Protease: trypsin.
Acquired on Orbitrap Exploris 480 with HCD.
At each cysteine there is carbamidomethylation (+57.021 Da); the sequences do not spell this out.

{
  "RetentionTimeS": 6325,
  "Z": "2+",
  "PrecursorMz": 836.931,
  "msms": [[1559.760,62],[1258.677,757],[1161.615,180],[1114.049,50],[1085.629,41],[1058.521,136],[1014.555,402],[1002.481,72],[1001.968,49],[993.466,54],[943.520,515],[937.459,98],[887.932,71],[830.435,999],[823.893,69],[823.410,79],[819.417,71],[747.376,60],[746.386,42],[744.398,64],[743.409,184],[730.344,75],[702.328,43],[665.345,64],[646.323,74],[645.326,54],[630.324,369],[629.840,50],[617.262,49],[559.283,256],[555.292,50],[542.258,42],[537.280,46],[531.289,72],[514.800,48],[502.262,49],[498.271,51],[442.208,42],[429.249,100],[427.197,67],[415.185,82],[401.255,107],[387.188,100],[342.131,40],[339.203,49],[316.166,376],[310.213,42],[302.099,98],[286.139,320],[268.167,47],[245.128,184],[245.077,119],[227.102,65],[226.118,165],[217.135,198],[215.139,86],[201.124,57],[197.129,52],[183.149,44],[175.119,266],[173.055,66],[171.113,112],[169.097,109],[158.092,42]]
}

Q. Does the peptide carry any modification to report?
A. No modification to report.

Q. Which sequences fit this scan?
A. IGDEPFAISLAGPTER (99%)

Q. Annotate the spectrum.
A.
  158.092 y1-NH3+
  171.113 b2+
  173.055 internal GD
  175.119 y1+
  201.124 internal IS
  217.135 internal PF-CO
  226.118 internal AGP
  227.102 internal EP
  245.077 internal DE
  245.128 internal PF
  286.139 b3+
  302.099 internal GDE
  316.166 internal PFA
  339.203 internal LAGP
  342.131 internal DEP
  387.188 a4+
  415.185 b4+
  429.249 internal PFAI
  502.262 y4+
  542.258 y5-NH3+
  559.283 y5+
  629.840 y12++
  630.324 y6+
  730.344 b7+
  743.409 y7+
  830.435 y8+
  943.520 y9+
  1014.555 y10+
  1161.615 y11+
  1258.677 y12+
  1559.760 y15+

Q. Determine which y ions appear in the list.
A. y1, y4, y5, y6, y7, y8, y9, y10, y11, y12 and y15.

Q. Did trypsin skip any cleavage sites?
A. It has none.

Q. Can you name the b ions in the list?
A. b2, b3, b4 and b7.